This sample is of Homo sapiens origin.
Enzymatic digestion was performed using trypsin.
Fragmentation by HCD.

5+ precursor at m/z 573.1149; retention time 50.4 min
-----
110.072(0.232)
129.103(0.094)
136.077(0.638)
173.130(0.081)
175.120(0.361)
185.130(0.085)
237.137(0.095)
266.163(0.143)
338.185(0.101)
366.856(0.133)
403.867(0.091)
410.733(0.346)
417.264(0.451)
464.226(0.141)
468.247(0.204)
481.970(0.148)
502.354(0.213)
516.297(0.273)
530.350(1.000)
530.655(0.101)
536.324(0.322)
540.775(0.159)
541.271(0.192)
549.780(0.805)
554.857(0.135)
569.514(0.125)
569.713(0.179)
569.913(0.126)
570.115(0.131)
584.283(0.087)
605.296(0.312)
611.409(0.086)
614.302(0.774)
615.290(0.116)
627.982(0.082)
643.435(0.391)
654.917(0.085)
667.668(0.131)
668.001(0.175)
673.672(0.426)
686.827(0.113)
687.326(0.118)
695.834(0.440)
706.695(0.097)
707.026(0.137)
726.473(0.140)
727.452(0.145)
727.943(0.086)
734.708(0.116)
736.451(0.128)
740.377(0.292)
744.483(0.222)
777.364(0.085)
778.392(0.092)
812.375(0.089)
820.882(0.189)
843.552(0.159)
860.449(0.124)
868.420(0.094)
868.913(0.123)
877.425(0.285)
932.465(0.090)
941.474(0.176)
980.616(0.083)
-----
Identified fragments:
175.120  y1
410.733  y6^2
468.247  y7^2
549.780  y8^2
366.856  y8^3
614.302  y9^2
695.834  y10^2
464.226  y10^3
777.364  y11^2
820.882  y12^2
877.425  y13^2
941.474  y14^2
627.982  y14^3
673.672  y15^3
706.695  y16^3
740.377  y17^3
417.264  b3
530.350  b4
643.435  b5
744.483  b6
843.552  b7
980.616  b8
554.857  b9^2
654.917  b11^2
736.451  b12^2
540.775  y8-H2O^2
541.271  y8-NH3^2
605.296  y9-H2O^2
686.827  y10-H2O^2
687.326  y10-NH3^2
812.375  y12-NH3^2
868.420  y13-H2O^2
868.913  y13-NH3^2
932.465  y14-H2O^2
726.473  b6-H2O
727.452  b6-NH3
502.354  a4
569.514  precursor-H2O^5
569.713  precursor-NH3^5
237.137  int(VH)
266.163  int(HK)
338.185  int(TVH)
110.072  imm. H
136.077  imm. Y
569.913  precursor-NH3^5+i
570.115  precursor-NH3^5+2i
707.026  y16^3+i
Matches: {"RLFLLTVHKLSYYEYDFERGRR": 0.99}
Chemical formula: C133H201N37O34
Error: +8.5 ppm
Protein: Tyrosine-protein kinase BTK (BTK, Q06187)
Location: 28-49
Organism: Homo sapiens